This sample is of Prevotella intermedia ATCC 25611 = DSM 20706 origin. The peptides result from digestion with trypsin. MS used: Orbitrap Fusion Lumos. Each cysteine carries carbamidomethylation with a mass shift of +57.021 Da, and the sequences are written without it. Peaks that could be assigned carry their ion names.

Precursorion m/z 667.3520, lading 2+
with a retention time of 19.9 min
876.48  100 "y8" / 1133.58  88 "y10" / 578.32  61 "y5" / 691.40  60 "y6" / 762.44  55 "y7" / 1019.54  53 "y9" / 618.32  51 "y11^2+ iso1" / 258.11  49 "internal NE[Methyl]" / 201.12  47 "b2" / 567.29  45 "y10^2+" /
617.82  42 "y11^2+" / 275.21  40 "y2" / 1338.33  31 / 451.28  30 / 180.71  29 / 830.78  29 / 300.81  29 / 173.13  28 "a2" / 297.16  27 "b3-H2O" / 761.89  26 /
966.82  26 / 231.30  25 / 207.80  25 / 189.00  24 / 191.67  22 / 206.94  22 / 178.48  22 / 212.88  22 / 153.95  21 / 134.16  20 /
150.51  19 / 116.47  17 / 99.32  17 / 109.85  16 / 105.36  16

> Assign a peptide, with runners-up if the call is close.
VTNE[Methyl]NAITSDKK
Certainty: very likely
Also possible: n/a

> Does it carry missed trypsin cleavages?
Cleavage did not occur after K11; the total is 1.

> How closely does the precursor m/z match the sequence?
Calculated m/z: 667.3515; error: +0.7 ppm.

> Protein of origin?
50S ribosomal protein L7/L12 (PIOMA14_I_0250, A0A0S3UH83), residues 92 to 103; the same sequence is also encoded elsewhere (other genes: 6).